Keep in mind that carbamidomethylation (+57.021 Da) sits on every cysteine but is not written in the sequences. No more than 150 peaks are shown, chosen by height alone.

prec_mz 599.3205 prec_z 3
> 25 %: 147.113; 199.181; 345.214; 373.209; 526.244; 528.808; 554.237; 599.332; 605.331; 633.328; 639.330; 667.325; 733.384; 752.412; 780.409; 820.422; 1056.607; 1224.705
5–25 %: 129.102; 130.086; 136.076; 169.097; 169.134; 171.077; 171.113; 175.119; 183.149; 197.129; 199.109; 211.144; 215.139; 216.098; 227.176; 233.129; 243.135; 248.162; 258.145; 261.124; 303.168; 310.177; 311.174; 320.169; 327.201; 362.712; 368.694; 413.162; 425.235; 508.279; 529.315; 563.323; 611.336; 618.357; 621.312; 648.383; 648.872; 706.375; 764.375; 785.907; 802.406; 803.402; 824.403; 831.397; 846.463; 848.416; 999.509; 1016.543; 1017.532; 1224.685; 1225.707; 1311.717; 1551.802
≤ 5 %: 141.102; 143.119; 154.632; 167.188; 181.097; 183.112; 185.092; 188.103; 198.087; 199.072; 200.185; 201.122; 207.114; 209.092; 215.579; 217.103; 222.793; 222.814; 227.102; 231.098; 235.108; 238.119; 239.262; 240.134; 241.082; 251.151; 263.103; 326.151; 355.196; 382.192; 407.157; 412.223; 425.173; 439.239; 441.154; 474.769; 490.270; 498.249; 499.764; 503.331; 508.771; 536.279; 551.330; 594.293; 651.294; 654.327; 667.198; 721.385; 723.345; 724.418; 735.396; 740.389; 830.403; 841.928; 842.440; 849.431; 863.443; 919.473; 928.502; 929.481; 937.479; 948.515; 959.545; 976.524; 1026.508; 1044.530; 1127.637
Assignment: (+27.99)-IGSMHLLPVNTPYPTK 50%; alternatively IGS(+27.99)MHLLPVNTPYPTK 10%
Too few site-determining ions to place the modification firmly.
Matched peaks (top candidate): 129.102 y1-H2O | 130.086 y1-NH3 | 136.076 Y immonium | 147.113 y1 | 169.134 PV-CO internal | 171.113 a2 | 181.097 b2-H2O | 183.149 LP-CO internal | 188.103 NT-CO internal | 197.129 PV internal | 198.087 NT-H2O internal | 199.109 b2 | 199.181 LL-CO internal | 200.185 LL-CO internal iso1 | 211.144 LP internal | 216.098 NT internal | 217.103 NT internal iso1 | 227.176 LL internal | 233.129 PY-CO internal | 248.162 y2 | 251.151 HL internal | 258.145 a3 | 261.124 PY internal | 303.168 y5(2+) | 311.174 PVN internal | 327.201 y3-H2O | 345.214 y3 | 382.192 MHL internal | 412.223 PVNT internal | 413.162 GSMH internal | 439.239 b8(2+) | 490.270 y4-H2O | 499.764 y9-H2O(2+) | 508.279 y4 | 508.771 y9(2+) | 526.244 a5 | 554.237 b5 | 605.331 y5 | 639.330 a6 | 667.325 b6 | 706.375 y6 | 752.412 a7 | 780.409 b7 | 802.406 y7-H2O | 803.402 y7-NH3 | 820.422 y7 | 976.524 b9 | 999.509 y9-NH3 | 1016.543 y9 | 1224.705 y11-H2O | 1225.707 y11-H2O iso1

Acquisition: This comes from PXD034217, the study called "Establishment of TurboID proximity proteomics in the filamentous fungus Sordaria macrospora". Sample species: Sordaria macrospora. Conditions of this sample: material: mycelium; medium: Sordaria Westergaard's medium with 50 nM biotin and 40 mg/L arginine; time: 4 days growth; treatment: biotin boost 10 µM, 30 min; extract: biotin affinity purification (Strep-Tactin). Digest: trypsin. Mass spectrometer: Q Exactive HF. Peaks come from MaxQuant's processed lists, in which most multiply charged fragments are given as 1+.